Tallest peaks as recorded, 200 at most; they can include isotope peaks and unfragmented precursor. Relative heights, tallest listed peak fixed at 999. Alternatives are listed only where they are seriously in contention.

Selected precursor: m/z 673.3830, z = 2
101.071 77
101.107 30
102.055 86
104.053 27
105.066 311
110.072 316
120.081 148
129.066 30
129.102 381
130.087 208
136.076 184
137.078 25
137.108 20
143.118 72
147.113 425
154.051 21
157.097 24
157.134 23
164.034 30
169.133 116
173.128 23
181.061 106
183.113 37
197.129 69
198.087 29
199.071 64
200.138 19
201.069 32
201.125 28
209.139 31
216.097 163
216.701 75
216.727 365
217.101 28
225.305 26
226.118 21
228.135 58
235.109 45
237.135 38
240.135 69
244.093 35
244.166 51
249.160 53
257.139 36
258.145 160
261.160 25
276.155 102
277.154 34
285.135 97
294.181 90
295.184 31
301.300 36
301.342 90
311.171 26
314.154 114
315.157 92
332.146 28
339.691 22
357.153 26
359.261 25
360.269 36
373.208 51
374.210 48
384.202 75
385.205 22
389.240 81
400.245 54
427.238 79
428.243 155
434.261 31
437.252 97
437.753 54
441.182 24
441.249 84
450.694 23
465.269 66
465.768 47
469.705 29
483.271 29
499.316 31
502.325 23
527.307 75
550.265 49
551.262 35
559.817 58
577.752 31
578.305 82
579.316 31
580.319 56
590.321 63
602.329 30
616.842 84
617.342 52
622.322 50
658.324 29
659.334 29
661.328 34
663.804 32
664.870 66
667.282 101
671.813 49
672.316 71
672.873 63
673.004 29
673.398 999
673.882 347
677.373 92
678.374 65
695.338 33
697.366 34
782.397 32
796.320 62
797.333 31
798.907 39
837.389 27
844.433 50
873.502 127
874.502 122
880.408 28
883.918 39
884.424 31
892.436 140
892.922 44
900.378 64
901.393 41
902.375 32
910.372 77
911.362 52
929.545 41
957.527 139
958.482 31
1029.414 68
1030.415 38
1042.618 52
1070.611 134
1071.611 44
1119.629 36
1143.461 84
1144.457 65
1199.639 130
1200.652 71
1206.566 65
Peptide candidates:
- LNNQARFILEK | firm
Modifications: none
Formula: C60H100N18O17
Calculated monoisotopic mass: 1344.7514 Da
Error: +0.0 ppm
Share of listed intensity explained: 25%
Backbone bonds with an ion: 7 of 10
Measured neutral mass: 1344.751 Da
Ion assignments:
101.071 → immonium Q
101.107 → immonium K
102.055 → immonium E
120.081 → immonium F
129.102 → y1-H2O
130.087 → y1-NH3
147.113 → y1
200.138 → a2
228.135 → b2
258.145 → y2-H2O
276.155 → y2
357.153 → int. NNQ
389.240 → y3
502.325 → y4
559.817 → y9 2+
616.842 → y10 2+
617.342 → y10 2+ isotope
664.870 → prec-NH3 2+
697.366 → b6
844.433 → b7
957.527 → b8
1042.618 → a9
1070.611 → b9
1071.611 → b9 isotope
1199.639 → b10
1200.652 → b10 isotope

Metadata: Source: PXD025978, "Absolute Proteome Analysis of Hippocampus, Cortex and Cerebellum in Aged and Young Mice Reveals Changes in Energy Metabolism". In terms of species, the sample is from Mus musculus. Sample conditions: strain: C57BL/10J; extract: SDS lysate, MED FASP LysC and trypsin digest. The protein sample was treated with trypsin for digestion. How were the spectra acquired? On Q Exactive HF, using HCD.